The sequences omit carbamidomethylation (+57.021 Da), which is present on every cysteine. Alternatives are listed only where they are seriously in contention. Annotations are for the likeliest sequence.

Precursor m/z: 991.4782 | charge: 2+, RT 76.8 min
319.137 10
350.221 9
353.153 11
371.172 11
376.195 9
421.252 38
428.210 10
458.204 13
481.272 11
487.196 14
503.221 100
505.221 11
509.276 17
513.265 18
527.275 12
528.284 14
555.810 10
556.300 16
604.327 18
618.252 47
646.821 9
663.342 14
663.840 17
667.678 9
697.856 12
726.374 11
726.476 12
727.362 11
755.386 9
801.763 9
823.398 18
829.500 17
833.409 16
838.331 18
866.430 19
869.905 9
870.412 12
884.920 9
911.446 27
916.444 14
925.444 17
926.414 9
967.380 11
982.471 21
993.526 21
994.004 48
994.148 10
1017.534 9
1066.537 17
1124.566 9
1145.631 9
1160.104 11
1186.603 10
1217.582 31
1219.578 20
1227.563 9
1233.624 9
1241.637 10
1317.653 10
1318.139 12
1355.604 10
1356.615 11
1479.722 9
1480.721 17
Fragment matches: {"319.137": "y2", "503.221": "y4", "618.252": "y5", "838.331": "y7", "967.380": "y8", "350.221": "b3", "421.252": "b4", "829.500": "b8", "1479.722": "b13", "925.444": "b16++", "823.398": "b15-H2O++", "916.444": "b16-H2O++", "982.471": "precursor-H2O++", "371.172": "internal-PSW"}
Assignment: VHLAPPLTWEGYDPSWN (99%)
Modified residues: none
Chemical formula: C94H128N22O26
Calculated mass: 1980.9370 Da
Share of listed intensity explained: 33%
Bond coverage: 9 of 16
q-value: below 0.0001
Protein match: Alpha-1,3-mannosyl-glycoprotein 2-beta-N-acetylglucosaminyltransferase (MGAT1, P26572)
Location: 429-445
Measured neutral mass: 1980.942 Da

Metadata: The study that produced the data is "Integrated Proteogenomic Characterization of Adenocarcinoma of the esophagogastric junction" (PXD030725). The sample under study is from Homo sapiens. Sample conditions: material: esophagogastric junction tissue. Protein cleavage by trypsin. Source instrument: autoflex.